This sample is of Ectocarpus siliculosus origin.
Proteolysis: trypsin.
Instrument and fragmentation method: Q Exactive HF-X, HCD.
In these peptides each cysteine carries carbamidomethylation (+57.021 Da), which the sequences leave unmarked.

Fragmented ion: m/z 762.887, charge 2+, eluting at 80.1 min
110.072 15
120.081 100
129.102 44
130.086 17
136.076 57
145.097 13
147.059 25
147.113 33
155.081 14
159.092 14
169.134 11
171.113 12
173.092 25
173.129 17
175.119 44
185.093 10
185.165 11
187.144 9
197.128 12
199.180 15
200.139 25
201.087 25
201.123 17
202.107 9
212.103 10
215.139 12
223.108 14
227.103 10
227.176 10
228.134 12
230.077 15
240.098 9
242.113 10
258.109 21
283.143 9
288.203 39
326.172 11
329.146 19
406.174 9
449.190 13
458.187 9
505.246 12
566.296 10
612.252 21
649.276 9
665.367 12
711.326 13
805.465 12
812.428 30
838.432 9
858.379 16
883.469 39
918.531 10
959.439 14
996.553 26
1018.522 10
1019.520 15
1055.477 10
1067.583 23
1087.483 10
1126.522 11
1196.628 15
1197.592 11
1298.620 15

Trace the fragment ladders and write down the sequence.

Since the precursor at m/z 762.887 has charge 2+, its neutral mass is 1523.759 Da.

y series, C-terminal residue first, counted from water plus a proton (19.018):
y1 175.119: +156.101 = R
y2 288.203: +113.084 = L/I
y4 566.296: +278.093 = tentatively D + Y, or F + M, or M + M(+15.99), order unknown
y5 665.367: +99.071 = V
y6 812.428: +147.061 = F
y7 883.469: +71.041 = A
y8 996.553: +113.084 = L/I
y9 1067.583: +71.030 = A
y10 1196.628: +129.045 = E
Last y ion to MH+: 328.14 = residues left unassigned

Beginning at a proton (1.007), read the b ions from the N-terminus:
b2 201.087: +200.080 = tentatively A + E, order unknown
b3 329.146: +128.059 = Q
b4 458.187: +129.041 = E

These steps get as far as [200.080]QEALAFV[278.093]LR, leaving the gaps open. Each L may be isoleucine.

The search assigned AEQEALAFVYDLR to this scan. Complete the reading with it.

200.080: AE, 200.080 by calculation
278.093: YD, 278.090 by calculation
The peptide's calculated mass is 1523.762 Da.

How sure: 99%
Annotation: y1 = 175.119; y2 = 288.203; y4 = 566.296; y5 = 665.367; y6 = 812.428; y7 = 883.469; y8 = 996.553; y9 = 1067.583; y10 = 1196.628; b2 = 201.087; b3 = 329.146; b4 = 458.187; a2 = 173.092; internal-EQ-H2O = 240.098; internal-EQ = 258.109; F immonium = 120.081; Y immonium = 136.076